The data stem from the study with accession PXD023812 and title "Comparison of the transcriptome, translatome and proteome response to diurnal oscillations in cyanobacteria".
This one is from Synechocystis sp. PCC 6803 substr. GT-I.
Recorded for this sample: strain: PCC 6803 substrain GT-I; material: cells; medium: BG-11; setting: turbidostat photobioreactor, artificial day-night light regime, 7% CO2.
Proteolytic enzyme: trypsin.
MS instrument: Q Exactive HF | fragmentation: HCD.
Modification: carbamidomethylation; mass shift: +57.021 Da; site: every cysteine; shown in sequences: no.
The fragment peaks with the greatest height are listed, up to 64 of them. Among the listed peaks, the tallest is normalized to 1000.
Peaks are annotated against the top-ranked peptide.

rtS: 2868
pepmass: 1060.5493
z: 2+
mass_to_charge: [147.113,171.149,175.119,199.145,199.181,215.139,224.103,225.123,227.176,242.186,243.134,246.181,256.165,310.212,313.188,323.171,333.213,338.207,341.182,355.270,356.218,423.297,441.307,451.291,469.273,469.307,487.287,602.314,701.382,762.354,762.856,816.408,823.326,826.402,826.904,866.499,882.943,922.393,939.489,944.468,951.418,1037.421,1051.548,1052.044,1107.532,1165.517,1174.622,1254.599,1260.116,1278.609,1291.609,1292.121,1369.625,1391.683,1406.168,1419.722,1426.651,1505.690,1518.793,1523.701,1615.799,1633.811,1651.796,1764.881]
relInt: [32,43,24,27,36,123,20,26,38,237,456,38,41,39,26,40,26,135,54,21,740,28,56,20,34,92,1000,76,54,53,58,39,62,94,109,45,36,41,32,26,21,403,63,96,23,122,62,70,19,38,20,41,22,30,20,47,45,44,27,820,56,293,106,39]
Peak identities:
| m/z | ion |
|---|---|
| 147.113 | y1 |
| 246.181 | y2 |
| 333.213 | y3 |
| 487.287 | y5 |
| 602.314 | y6 |
| 701.382 | y7 |
| 816.408 | y8 |
| 944.468 | y9 |
| 1107.532 | y10 |
| 1254.599 | y11 |
| 1369.625 | y12 |
| 1426.651 | y13 |
| 1523.701 | y14 |
| 762.354 | y14²⁺ |
| 1651.796 | y15 |
| 826.402 | y15²⁺ |
| 1764.881 | y16 |
| 882.943 | y16²⁺ |
| 939.489 | y17²⁺ |
| 243.134 | b2 |
| 356.218 | b3 |
| 469.307 | b4 |
| 866.499 | b8 |
| 1419.722 | b12 |
| 1518.793 | b13 |
| 1633.811 | b14 |
| 469.273 | y5-H2O |
| 1505.690 | y14-H2O |
| 225.123 | b2-H2O |
| 338.207 | b3-H2O |
| 451.291 | b4-H2O |
| 1615.799 | b14-H2O |
| 215.139 | a2 |
| 441.307 | a4 |
| 1051.548 | prec-H2O²⁺ |
| 1052.044 | prec-NH3²⁺ |
| 199.181 | internal II-CO |
| 227.176 | internal II |
| 242.186 | internal IK |
| 341.182 | internal PGSV |
| 355.270 | internal IIK |
| 762.856 | y14²⁺ isotope |
| 826.904 | y15²⁺ isotope |
Assignment: EIIIKPGDFYQDVDPGSVK
Confidence in the match: 0.99
Competing matches: none
Mods: none | Elemental formula: C97H150N22O31 | Calculated monoisotopic mass: 2119.0837 Da | Precursor mass error: +0.1 ppm | Matched intensity: 83% | Cleavages seen: 16 of 18 | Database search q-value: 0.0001 | Source protein: DNA-directed RNA polymerase subunit beta' (rpoC2, P73334) | Location: 669-687 | Protein's organism: Synechocystis sp. | Precursor neutral mass: 2119.084 Da